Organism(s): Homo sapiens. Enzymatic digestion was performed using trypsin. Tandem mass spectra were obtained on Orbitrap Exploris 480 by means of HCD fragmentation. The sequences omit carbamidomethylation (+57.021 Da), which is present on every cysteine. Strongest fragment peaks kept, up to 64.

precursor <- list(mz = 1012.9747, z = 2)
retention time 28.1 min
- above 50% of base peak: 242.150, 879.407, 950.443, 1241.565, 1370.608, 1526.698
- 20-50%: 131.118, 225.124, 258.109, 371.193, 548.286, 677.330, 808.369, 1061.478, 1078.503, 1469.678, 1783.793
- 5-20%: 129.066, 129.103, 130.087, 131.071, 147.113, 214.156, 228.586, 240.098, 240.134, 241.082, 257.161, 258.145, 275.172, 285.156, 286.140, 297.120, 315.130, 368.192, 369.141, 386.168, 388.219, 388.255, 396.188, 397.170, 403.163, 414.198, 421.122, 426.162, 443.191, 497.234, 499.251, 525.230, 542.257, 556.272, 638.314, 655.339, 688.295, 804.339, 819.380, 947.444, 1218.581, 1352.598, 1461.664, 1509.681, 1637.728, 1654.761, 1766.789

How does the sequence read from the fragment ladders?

The precursor appears at m/z 1012.9747 with charge 2+; its neutral mass is 2023.935 Da.

From the C-terminus, the y series, with water plus one proton (19.018) as its origin:
y1 147.113: +128.095 = K
y2 275.172: +128.059 = Q
y3 388.255: +113.083 = L/I
y4 548.286: +160.031 = C(+57.02)
y5 677.330: +129.044 = E
y6 808.369: +131.039 = M
y7 879.407: +71.038 = A
y8 950.443: +71.036 = A
y9 1078.503: +128.060 = Q
y10 1241.565: +163.062 = Y
y11 1370.608: +129.043 = E
y12 1469.678: +99.070 = V
y13 1526.698: +57.020 = G
y14 1654.761: +128.063 = Q
y15 1783.793: +129.032 = E
Interval from the last y ion to the full peptide (MH+): 241.15 = a gap (could be L/I + Q, in either order)

b ladder as read from the N-terminus, with a proton (1.007) as the base:
b2 242.150: +241.143 = a gap (could be L/I + Q, in either order)
b3 371.193: +129.043 = E
b4 499.251: +128.058 = Q
b5 556.272: +57.021 = G
b6 655.339: +99.067 = V
b8 947.444: +292.105 = a gap (could be E + Y, in either order)

Partial sequence: [gap 241.143]EQGVEYQAAMECLQK. Leu and Ile weigh the same, so both are written L.

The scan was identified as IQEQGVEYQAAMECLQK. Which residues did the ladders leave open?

The gap of 241.143 is IQ, calculated 241.143.
Its calculated mass is 2023.934 Da, and the precursor gives 2023.935.

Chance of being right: 99%
Fragment ions: {"1370.608": "y(11)", "242.150": "b(2)", "1241.565": "y(10)", "950.443": "y(8)", "1526.698": "y(13)", "879.407": "y(7)", "808.369": "y(6)", "548.286": "y(4)", "1078.503": "y(9)", "371.193": "b(3)", "677.330": "y(5)", "258.109": "internal QE", "1061.478": "y(9)-NH3", "1783.793": "y(15)", "225.124": "b(2)-NH3", "1469.678": "y(12)", "1637.728": "y(14)-NH3", "386.168": "internal QEQ", "275.172": "y(2)", "240.098": "internal QE-H2O", "258.145": "y(2)-NH3", "1654.761": "y(14)", "129.103": "y(1)-H2O", "1352.598": "y(11)-H2O", "556.272": "b(5)", "297.120": "internal EQG-H2O", "388.255": "y(3)", "257.161": "y(2)-H2O", "414.198": "internal EQGV", "147.113": "y(1)", "655.339": "b(6)", "403.163": "internal ECL", "285.156": "internal QGV", "315.130": "internal EQG", "947.444": "b(8)", "286.140": "internal GVE", "499.251": "b(4)", "421.122": "internal MEC", "638.314": "b(6)-NH3", "130.087": "y(1)-NH3", "214.156": "a(2)", "1509.681": "y(13)-NH3", "443.191": "internal QEQG"}